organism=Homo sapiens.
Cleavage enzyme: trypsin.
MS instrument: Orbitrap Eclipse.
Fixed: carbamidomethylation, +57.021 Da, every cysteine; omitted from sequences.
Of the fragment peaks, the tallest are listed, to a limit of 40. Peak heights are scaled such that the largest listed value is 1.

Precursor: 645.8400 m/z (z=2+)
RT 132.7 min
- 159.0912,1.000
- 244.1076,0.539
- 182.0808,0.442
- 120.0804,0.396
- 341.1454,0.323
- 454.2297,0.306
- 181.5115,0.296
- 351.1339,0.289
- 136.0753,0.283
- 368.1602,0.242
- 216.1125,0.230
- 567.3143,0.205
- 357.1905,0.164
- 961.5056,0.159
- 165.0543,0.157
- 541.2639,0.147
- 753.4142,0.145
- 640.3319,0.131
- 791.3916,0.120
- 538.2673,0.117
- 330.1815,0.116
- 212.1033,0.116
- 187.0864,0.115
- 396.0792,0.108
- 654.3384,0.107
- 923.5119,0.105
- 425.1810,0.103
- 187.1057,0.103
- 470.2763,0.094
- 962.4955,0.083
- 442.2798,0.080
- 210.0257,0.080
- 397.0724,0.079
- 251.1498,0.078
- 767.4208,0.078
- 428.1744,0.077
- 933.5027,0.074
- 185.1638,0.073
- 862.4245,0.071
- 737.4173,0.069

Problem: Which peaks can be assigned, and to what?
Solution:
m/z 136.0753: immonium Y
m/z 159.0912: immonium W
m/z 182.0808: y1
m/z 187.1057: b2
m/z 341.1454: PNE internal
m/z 357.1905: LGW internal
m/z 368.1602: y2
m/z 425.1810: y3
m/z 428.1744: SPNE internal
m/z 454.2297: PNEL internal
m/z 470.2763: ILGW internal
m/z 538.2673: y4
m/z 567.3143: PNELI internal
m/z 640.3319: b6
m/z 753.4142: b7
m/z 923.5119: b9

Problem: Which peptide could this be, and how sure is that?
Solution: VSPNELILGWY, 99%

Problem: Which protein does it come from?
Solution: Eukaryotic translation initiation factor 3 subunit F (EIF3F, O00303), residues 163 to 173.